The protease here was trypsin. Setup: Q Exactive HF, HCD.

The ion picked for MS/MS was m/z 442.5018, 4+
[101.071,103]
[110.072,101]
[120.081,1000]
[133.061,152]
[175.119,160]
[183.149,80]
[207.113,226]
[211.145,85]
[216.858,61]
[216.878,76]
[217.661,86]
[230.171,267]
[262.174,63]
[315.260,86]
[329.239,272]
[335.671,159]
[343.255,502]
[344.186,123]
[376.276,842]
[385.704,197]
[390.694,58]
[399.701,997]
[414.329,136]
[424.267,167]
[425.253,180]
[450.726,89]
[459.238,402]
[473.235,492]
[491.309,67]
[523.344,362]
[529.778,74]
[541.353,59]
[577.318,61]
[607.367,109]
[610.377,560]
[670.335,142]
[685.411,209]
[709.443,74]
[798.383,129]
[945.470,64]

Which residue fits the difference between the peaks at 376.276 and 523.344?
The gap equals 147.068 and corresponds to phenylalanine (F), which has a residue mass of 147.068.

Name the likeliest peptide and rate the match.
[TMT6plex]-THSDQFLVSFK[TMT6plex]
Reliability: confident

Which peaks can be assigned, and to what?
- immonium Q, 101.071
- immonium H, 110.072
- immonium F, 120.081
- whole tag, 230.171
- y2++, 262.174
- b4++, 335.671
- y1, 376.276
- b5-H2O++, 390.694
- b5++, 399.701
- b6++, 473.235
- y2, 523.344
- b7++, 529.778
- y3, 610.377
- b4, 670.335
- y4, 709.443
- b6, 945.470

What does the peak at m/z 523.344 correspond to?
m/z 523.344 is y2: the last 2 residues (FK), charge 1+.

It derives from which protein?
ATP synthase F(1) complex subunit gamma, mitochondrial (Atp5f1c, P35435), residues 119 to 129; number of other genes with the same peptide: 1.